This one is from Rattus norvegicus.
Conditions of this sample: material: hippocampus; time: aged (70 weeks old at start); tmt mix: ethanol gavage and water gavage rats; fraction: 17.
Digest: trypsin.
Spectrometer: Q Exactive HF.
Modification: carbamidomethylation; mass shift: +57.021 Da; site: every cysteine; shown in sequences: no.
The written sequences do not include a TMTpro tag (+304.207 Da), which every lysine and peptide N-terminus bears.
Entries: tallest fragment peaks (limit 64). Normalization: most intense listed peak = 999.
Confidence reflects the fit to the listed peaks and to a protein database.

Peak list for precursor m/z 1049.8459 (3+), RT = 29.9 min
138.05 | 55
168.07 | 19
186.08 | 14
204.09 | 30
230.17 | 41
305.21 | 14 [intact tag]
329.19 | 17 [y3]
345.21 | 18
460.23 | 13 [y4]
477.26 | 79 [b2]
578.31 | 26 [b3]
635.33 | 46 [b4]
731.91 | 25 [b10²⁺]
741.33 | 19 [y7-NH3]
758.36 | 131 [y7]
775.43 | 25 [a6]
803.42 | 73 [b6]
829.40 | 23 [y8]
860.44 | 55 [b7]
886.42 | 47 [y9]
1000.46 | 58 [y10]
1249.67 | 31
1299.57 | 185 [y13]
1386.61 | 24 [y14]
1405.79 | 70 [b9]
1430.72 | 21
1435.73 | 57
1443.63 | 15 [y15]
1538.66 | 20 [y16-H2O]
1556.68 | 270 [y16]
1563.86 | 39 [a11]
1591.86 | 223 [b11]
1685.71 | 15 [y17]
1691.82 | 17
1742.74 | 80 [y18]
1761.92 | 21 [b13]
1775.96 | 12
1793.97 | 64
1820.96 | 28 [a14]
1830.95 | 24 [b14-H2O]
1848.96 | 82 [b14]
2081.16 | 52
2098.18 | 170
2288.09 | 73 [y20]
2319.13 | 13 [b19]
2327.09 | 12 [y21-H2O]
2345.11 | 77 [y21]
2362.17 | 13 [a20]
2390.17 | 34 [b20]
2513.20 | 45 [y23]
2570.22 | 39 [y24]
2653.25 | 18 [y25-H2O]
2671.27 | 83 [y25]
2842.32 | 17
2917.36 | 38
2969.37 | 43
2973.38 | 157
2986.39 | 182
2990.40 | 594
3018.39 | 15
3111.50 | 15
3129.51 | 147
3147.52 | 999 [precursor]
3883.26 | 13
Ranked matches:
  GDTGPAGP(ox)KGEP(ox)GSP(ox)GENGAP(ox)GQMGPR	leaning
Neutral mass: 3146.516 Da